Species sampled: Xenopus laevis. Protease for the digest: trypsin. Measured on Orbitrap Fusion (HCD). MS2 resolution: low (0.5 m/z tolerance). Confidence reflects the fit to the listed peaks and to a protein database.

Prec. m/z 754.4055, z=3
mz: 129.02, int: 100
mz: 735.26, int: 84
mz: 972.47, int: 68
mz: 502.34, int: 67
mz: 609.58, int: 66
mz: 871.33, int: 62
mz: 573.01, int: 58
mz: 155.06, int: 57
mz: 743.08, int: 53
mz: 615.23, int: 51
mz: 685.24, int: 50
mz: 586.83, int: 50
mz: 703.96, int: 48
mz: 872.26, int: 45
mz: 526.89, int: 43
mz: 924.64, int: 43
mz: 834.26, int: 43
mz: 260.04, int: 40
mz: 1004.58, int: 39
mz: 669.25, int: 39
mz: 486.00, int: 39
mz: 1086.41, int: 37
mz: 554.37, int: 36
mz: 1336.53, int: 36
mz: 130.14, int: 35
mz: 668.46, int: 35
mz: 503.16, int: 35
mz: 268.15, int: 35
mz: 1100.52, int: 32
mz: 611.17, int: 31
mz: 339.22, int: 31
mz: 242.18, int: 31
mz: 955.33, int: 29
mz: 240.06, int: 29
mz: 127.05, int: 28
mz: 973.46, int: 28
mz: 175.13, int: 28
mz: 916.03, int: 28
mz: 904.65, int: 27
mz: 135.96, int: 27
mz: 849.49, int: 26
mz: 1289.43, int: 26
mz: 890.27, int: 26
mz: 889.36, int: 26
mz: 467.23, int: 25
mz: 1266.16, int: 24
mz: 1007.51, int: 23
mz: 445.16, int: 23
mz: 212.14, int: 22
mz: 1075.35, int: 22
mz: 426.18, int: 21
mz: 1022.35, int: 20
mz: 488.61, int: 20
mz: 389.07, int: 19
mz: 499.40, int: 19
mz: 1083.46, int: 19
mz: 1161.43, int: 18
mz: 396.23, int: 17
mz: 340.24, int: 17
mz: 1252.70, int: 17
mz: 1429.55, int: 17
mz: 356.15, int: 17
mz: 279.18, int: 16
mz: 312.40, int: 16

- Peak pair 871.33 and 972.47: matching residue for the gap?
  gap=101.14; residue=threonine (T); residue mass=101.05

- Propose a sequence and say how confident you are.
  #1 GPLKPNAGPGGGGTQTQQINQLK (99%)

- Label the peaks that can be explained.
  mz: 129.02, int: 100 y1-H2O
mz: 735.26, int: 84 b8
mz: 972.47, int: 68 y8
mz: 502.34, int: 67 b12++
mz: 609.58, int: 66 ?
mz: 871.33, int: 62 y7
mz: 573.01, int: 58 ?
mz: 155.06, int: 57 b2
mz: 743.08, int: 53 ?
mz: 615.23, int: 51 y5
mz: 685.24, int: 50 ?
mz: 586.83, int: 50 ?
mz: 703.96, int: 48 ?
mz: 872.26, int: 45 y7 isotope
mz: 526.89, int: 43 ?
mz: 924.64, int: 43 ?
mz: 834.26, int: 43 ?
mz: 260.04, int: 40 y2
mz: 1004.58, int: 39 ?
mz: 669.25, int: 39 ?
mz: 486.00, int: 39 ?
mz: 1086.41, int: 37 ?
mz: 554.37, int: 36 ?
mz: 1336.53, int: 36 ?
mz: 130.14, int: 35 ?
mz: 668.46, int: 35 ?
mz: 503.16, int: 35 ?
mz: 268.15, int: 35 b3
mz: 1100.52, int: 32 y9
mz: 611.17, int: 31 ?
mz: 339.22, int: 31 ?
mz: 242.18, int: 31 ?
mz: 955.33, int: 29 y8-NH3
mz: 240.06, int: 29 a3
mz: 127.05, int: 28 a2
mz: 973.46, int: 28 y8 isotope
mz: 175.13, int: 28 ?
mz: 916.03, int: 28 ?
mz: 904.65, int: 27 ?
mz: 135.96, int: 27 ?
mz: 849.49, int: 26 ?
mz: 1289.43, int: 26 b15
mz: 890.27, int: 26 ?
mz: 889.36, int: 26 b10
mz: 467.23, int: 25 ?
mz: 1266.16, int: 24 ?
mz: 1007.51, int: 23 ?
mz: 445.16, int: 23 b10++
mz: 212.14, int: 22 ?
mz: 1075.35, int: 22 ?
mz: 426.18, int: 21 ?
mz: 1022.35, int: 20 ?
mz: 488.61, int: 20 ?
mz: 389.07, int: 19 ?
mz: 499.40, int: 19 ?
mz: 1083.46, int: 19 y9-NH3
mz: 1161.43, int: 18 b14
mz: 396.23, int: 17 b4
mz: 340.24, int: 17 ?
mz: 1252.70, int: 17 ?
mz: 1429.55, int: 17 y14
mz: 356.15, int: 17 ?
mz: 279.18, int: 16 ?
mz: 312.40, int: 16 ?